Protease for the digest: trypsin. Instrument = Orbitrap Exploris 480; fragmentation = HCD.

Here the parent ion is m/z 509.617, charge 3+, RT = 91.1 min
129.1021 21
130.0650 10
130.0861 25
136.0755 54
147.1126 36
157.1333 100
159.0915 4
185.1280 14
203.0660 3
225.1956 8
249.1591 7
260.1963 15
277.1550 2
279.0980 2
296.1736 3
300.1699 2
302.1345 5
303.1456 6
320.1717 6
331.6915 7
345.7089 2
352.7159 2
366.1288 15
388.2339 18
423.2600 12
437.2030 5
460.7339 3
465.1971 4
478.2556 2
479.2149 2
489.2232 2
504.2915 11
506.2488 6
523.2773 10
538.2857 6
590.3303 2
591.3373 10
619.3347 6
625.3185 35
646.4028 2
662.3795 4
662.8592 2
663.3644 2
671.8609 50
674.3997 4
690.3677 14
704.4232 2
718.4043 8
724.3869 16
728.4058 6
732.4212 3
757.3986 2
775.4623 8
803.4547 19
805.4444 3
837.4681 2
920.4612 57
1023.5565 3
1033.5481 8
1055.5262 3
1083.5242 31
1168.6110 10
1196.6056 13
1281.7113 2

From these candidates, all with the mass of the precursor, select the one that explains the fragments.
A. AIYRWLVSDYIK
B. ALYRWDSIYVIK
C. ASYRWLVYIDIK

Candidate A, AIYRWLVSDYIK. Looking at matched b and y ions, we get 15 for A, 10 for B and 3 for C.

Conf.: 99%
Fragment matches:
157.1333: a2
136.0755: Y immonium
671.8609: y10^2+
147.1126: y1
625.3185: y5
130.0861: y1-NH3
129.1021: y1-H2O
803.4547: b6
724.3869: y6
260.1963: y2
366.1288: SDY internal
690.3677: b5
185.1280: b2
423.2600: y3
504.2915: b4
775.4623: a6
249.1591: IY-CO internal
619.3347: IYRW internal
728.4058: y11^2+
506.2488: YRW internal
538.2857: y4
320.1717: YR internal
302.1345: VSD internal
159.0915: W immonium
662.3795: a5
465.1971: VSDY internal
203.0660: SD internal
1023.5565: y8
663.3644: y10-H2O^2+ M+1
837.4681: y7
590.3303: y9^2+
479.2149: SDYI internal
279.0980: DY internal
277.1550: IY internal
662.8592: y10-H2O^2+
300.1699: WL internal